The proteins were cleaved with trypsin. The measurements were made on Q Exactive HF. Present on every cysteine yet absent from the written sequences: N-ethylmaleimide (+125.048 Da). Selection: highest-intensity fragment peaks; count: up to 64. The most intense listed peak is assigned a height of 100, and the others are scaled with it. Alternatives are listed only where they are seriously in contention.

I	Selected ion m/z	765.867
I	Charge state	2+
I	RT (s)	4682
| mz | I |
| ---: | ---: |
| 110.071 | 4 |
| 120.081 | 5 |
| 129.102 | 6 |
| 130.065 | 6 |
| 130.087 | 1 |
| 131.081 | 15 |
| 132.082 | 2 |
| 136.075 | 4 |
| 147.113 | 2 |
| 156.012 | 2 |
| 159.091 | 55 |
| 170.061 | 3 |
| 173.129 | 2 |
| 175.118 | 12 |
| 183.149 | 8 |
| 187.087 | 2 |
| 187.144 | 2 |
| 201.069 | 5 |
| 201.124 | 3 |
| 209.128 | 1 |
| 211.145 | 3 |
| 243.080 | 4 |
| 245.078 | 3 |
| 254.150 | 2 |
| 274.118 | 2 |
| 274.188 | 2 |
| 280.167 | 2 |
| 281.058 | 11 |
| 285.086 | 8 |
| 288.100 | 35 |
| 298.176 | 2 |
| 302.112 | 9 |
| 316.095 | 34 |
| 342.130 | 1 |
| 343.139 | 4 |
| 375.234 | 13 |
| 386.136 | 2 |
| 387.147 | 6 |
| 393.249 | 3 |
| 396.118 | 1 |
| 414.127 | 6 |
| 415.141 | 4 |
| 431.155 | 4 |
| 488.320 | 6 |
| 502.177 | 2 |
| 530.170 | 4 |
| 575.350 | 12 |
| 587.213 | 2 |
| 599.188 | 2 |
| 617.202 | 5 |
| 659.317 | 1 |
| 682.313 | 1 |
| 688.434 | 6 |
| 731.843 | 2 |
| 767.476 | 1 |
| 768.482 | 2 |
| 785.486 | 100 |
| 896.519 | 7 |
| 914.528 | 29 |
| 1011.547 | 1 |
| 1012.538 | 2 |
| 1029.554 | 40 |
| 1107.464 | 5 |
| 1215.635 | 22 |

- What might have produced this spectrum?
  SCWDEPLSITVR
Reliability: 99%
Other possibilities: none

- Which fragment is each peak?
  785.49	y(7)
159.09	imm W
1029.55	y(9)
288.10	a(2)
316.10	b(2)
914.53	y(8)
1215.64	y(10)
375.23	y(3)
575.35	y(5)
175.12	y(1)
302.11	internal WD
183.15	internal PL-CO
896.52	y(8)-H2O
387.15	internal CW-CO
488.32	y(4)
688.43	y(6)
617.20	b(4)
431.16	internal WDE
415.14	internal CW
530.17	internal CWD
211.15	internal PL
393.25	y(7)++
201.12	internal LS
245.08	internal DE
173.13	internal LS-CO
274.19	y(2)
298.18	internal PLS
502.18	b(3)
599.19	b(4)-H2O
1012.54	y(9)-NH3
280.17	internal PLS-H2O
274.12	internal WD-CO
1011.55	y(9)-H2O
767.48	y(7)-H2O
342.13	internal DEP